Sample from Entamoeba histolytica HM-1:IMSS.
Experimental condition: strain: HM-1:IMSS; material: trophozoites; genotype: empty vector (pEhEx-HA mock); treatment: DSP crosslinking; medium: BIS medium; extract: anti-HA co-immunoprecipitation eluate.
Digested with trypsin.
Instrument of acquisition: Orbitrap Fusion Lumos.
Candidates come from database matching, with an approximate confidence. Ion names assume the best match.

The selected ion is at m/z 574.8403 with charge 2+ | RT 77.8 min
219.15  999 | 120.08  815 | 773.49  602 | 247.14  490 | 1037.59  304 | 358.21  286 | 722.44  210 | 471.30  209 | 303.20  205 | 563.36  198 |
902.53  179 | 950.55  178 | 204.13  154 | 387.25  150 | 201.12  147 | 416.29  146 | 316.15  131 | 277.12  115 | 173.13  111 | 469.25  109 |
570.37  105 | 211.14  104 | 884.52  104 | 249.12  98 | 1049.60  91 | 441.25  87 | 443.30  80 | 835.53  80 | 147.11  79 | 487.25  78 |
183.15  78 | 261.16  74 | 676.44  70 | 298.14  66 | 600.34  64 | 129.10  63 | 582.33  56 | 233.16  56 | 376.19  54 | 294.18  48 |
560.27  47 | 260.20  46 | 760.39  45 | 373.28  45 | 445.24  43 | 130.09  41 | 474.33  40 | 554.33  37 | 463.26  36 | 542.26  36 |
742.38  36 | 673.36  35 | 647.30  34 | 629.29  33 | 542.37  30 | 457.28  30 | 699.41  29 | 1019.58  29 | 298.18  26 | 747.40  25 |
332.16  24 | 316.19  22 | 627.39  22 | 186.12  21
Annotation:
m/z 147.11: y1
m/z 204.13: y2
m/z 303.20: y3
m/z 416.29: y4
m/z 563.36: y5
m/z 676.44: y6
m/z 773.49: y7
m/z 387.25: y7^2
m/z 902.53: y8
m/z 1049.60: y9
m/z 247.14: b2
m/z 376.19: b3
m/z 129.10: y1-H2O
m/z 130.09: y1-NH3
m/z 186.12: y2-H2O
m/z 884.52: y8-H2O
m/z 219.15: a2
m/z 183.15: int(PL-CO)
m/z 211.14: int(PL)
m/z 233.16: int(LF-CO)
m/z 249.12: int(FE-CO)
m/z 261.16: int(LF)
m/z 277.12: int(FE)
m/z 358.21: int(PLF)
m/z 471.30: int(PLFI)
m/z 487.25: int(FEPL)
m/z 570.37: int(PLFIV)
m/z 627.39: int(PLFIVG)
m/z 120.08: imm(F)
Top candidate: VFEPLFIVGK
Conf.: 0.99
Runners-up: nothing close
Chemical formula: C58H89N11O13
Calculated mass: 1147.6641 Da
Mass error: +1.7 ppm
Matched intensity: 70%